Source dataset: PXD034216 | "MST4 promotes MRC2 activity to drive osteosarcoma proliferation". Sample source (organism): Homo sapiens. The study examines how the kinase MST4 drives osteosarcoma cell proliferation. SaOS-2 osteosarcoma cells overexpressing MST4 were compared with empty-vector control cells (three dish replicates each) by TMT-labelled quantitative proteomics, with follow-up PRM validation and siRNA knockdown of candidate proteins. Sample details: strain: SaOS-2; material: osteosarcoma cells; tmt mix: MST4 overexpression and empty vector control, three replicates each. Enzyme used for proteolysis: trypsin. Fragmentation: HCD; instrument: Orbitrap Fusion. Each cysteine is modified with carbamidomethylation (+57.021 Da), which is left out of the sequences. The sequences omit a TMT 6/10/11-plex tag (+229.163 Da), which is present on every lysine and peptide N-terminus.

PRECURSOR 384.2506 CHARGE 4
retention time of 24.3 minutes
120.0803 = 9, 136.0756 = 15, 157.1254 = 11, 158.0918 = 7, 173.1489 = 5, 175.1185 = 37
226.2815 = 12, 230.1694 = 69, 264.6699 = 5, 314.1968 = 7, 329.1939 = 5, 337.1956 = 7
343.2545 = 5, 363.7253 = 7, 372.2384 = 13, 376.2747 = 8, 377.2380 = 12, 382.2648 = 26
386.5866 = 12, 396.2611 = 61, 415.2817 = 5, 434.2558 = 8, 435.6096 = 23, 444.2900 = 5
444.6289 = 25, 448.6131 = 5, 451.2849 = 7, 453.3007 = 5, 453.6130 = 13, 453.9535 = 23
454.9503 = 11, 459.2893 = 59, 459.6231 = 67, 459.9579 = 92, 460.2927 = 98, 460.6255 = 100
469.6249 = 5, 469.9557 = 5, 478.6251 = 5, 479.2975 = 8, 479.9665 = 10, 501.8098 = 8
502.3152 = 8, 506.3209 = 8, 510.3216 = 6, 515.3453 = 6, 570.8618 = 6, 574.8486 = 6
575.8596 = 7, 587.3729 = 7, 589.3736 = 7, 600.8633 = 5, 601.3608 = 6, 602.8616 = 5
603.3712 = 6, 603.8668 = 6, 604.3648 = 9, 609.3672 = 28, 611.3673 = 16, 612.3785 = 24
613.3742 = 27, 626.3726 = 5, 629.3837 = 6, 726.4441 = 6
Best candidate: FGKPNKR, probability 98%
Molecular formula: C62[13C]12H123N16[15N]3O15
Error: -1.7 ppm
Intensity explained: 26%
Matched peaks: immonium F at 120.0803 | y1-NH3 at 158.0918 | y1 at 175.1185 | intact tag at 230.1694 | y4-NH3 2+ at 363.7253 | y4 2+ at 372.2384 | b1 at 377.2380 | y6 3+ at 386.5866 | b3 2+ at 396.2611 | b2 at 434.2558 | b6 3+ at 453.9535 | b5 2+ at 501.8098 | b5 2+ iso1 at 502.3152 | y2-NH3 at 515.3453 | y6-NH3 2+ at 570.8618 | y3-NH3 at 629.3837 | y4-NH3 at 726.4441